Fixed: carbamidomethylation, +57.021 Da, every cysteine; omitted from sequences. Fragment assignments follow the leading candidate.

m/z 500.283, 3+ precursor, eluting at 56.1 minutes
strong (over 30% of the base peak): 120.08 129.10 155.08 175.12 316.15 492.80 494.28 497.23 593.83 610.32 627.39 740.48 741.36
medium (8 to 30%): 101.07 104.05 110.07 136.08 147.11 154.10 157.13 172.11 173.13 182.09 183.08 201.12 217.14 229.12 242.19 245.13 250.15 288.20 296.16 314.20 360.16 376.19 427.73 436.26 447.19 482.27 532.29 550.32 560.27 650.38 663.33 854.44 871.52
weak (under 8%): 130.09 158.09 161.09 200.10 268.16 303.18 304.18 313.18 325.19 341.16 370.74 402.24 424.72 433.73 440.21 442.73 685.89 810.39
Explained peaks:
175.12	y1
303.18	y2
402.24	y3
250.15	y4^2
627.39	y5
314.20	y5^2
740.48	y6
370.74	y6^2
871.52	y7
436.26	y7^2
492.80	y8^2
550.32	y9^2
593.83	y10^2
650.38	y11^2
685.89	y12^2
200.10	b2
313.18	b3
158.09	y1-17
482.27	y4-17
182.09	b2-18
183.08	b2-17
296.16	b3-17
497.23	b5-18
610.32	b6-18
741.36	b7-18
854.44	b8-18
101.07	a1
172.11	a2
494.28	prec-18^3
173.13	int LS-28
201.12	int LS
217.14	int LM-28
229.12	int DL
242.19	int IK
245.13	int LM
316.15	int LSD
325.19	int PVQ
360.16	int DLM
447.19	int SDLM
104.05	M immonium
Rank 1: QALSDLMIKPVQR
Est. probability: 99%
Competing matches: -
Backbone bonds with an ion: 12 of 12
Protein's organism: Homo sapiens
Observed mass: 1497.827 Da
Order taken from the database: none

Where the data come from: The sample was sourced from Homo sapiens. Conditions of this sample: material: kidney tissue; method: LC-MS/MS, Q Exactive HF. Proteins were proteolysed with trypsin. Fragmentation method: HCD.